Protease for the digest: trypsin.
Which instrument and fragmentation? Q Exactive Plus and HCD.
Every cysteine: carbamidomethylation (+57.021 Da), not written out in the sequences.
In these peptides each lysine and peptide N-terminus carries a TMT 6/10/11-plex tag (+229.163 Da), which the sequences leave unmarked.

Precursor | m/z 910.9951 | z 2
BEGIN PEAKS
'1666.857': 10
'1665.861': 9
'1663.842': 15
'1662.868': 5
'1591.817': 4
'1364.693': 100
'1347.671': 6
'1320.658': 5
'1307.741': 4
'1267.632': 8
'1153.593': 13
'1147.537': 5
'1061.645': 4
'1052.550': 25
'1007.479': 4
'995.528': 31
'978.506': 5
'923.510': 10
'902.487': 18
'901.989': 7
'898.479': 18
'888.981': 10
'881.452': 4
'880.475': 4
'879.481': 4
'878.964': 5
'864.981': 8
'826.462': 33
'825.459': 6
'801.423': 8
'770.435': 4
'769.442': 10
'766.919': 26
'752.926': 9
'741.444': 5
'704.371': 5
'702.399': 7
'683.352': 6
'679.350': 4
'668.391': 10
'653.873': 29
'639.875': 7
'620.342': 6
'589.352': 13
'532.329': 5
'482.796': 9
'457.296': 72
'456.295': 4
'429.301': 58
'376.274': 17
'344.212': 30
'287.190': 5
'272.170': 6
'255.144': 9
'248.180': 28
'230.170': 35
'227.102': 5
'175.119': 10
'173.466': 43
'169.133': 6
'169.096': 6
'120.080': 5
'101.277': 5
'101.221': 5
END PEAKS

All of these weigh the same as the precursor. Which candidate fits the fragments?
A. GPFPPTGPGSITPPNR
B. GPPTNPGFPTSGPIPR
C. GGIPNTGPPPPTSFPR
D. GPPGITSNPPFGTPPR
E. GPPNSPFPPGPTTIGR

Answer: C

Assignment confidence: 0.99
Peaks accounted for: 175.119: y1, 272.170: y2, 704.371: y6, 801.423: y7, 898.479: y8, 995.528: y9, 1052.550: y10, 1153.593: y11, 1267.632: y12, 1364.693: y13, 287.190: b1, 344.212: b2, 457.296: b3, 668.391: b5, 769.442: b6, 826.462: b7, 923.510: b8, 255.144: y2-NH3, 881.452: y8-NH3, 978.506: y9-NH3, 1347.671: y13-NH3, 429.301: a3, 741.444: a6, 901.989: p-H2O++, 902.487: p-NH3++, 120.080: immonium F, 230.170: whole tag